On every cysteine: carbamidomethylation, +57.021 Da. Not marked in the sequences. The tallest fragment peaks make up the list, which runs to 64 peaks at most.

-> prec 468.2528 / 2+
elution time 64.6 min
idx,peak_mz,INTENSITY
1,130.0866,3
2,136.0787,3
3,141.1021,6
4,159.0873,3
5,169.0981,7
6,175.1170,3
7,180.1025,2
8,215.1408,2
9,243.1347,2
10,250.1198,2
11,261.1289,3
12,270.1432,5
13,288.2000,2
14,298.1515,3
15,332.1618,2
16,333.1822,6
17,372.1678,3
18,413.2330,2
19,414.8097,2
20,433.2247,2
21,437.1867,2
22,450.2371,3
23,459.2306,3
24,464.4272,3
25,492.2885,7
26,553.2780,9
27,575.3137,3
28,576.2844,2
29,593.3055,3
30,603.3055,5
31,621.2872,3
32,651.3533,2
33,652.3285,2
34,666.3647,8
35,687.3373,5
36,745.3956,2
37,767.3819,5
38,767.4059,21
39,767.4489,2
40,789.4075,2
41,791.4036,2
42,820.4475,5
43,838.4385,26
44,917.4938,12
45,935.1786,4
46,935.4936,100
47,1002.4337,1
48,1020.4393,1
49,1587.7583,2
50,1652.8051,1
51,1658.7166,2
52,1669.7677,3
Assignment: PATLGYWK [99%]
Modifications: none
Elemental formula: C46H66N10O11
Calculated mass: 934.4913 Da
Mass error: -0.2 ppm
Bonds covered: 6 of 7
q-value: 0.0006
Neutral mass: 934.491 Da
Residues the ladder does not order: G5-Y6
Assignments:
ion	m/z
y4	553.2780
y5	666.3647
y6	767.4059
y7	838.4385
b2	169.0981
b3	270.1432
b6	603.3055
b7	789.4075
y1-NH3	130.0866
y7-H2O	820.4475
a2	141.1021
prec	935.4936

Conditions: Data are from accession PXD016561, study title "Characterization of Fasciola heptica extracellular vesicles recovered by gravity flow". The biological material was derived from Fasciola hepatica. Sample details: material: extracellular vesicles from excretory-secretory products; time: adult stage, 5 h culture; extract: gravity flow dialysis isolation. The digestion used trypsin.